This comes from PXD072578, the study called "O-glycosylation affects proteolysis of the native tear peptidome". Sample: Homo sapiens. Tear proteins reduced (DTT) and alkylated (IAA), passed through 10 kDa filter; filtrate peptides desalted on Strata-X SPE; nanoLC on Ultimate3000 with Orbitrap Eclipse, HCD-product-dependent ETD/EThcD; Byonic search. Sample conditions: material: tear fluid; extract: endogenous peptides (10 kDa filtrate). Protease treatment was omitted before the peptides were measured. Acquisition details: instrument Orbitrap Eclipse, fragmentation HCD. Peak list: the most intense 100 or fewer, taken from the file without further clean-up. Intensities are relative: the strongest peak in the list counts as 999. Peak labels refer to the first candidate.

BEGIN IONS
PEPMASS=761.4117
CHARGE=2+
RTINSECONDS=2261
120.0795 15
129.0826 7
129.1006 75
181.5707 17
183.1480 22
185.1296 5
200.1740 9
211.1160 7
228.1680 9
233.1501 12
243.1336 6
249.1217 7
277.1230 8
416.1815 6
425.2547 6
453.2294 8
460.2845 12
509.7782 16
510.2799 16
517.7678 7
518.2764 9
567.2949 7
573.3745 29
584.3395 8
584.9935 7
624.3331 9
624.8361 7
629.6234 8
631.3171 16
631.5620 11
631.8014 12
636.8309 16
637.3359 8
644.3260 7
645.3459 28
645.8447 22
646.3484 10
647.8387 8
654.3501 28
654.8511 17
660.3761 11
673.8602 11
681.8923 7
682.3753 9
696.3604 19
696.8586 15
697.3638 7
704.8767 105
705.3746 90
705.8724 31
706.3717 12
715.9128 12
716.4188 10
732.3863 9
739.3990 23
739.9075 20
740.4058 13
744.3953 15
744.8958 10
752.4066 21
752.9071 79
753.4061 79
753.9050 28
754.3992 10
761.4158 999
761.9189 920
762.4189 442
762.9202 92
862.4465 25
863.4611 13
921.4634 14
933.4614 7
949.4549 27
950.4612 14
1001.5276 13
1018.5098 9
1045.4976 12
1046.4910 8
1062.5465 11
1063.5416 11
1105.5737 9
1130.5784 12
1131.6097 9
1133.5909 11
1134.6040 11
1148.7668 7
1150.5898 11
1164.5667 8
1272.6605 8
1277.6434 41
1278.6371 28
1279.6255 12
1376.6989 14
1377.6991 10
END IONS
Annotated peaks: 761.42 -> precursor(2+) | 761.92 -> precursor(2+) iso1 | 762.42 -> precursor(2+) iso2 | 762.92 -> precursor(2+) iso3 | 752.91 -> precursor-17(2+) | 753.41 -> precursor-17(2+) iso1 | 1277.64 -> y10-17 | 573.37 -> y5 | 645.35 -> b10(2+) | 1278.64 -> y10-17 iso1 | 753.91 -> precursor-17(2+) iso2 | 949.45 -> b7 | 862.45 -> y7 | 645.84 -> b10(2+) iso1 | 752.41 -> precursor-18(2+) | 509.78 -> y8(2+) | 510.28 -> y8(2+) iso1 | 636.83 -> b10-17(2+) | 120.08 -> immonium F | 950.46 -> b7 iso1 | 1376.70 -> y11-17 | 921.46 -> a7 | 1001.53 -> y8-17 | 233.15 -> y2 | 1130.58 -> y9-17 | 1045.50 -> b8-17 | 460.28 -> y4 | 1063.54 -> b8 iso1 | 1133.59 -> b9 | 660.38 -> b5 | 1062.55 -> b8 | 1134.60 -> b9 iso1 | 646.35 -> b10(2+) iso2 | 1377.70 -> y11-17 iso1 | 228.17 -> b2 | 200.17 -> a2 | 637.34 -> b10-17(2+) iso1 | 647.84 -> y10(2+) | 1272.66 -> b10-17 | 567.29 -> b9(2+) | 243.13 -> int(EL) | 185.13 -> int(LA)
Peptide: KVFERC[Carbamidomethyl]ELARTL [99%]
Modified residues: carbamidomethylation on C6; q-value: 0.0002; From protein: Lysozyme C (LYZ, P61626); Protein positions: 19-30; Organism: Homo sapiens; Measured neutral mass: 1520.809 Da; Stretches of unproven order: K1-V2, F3-E4, C6-E7, T11-L12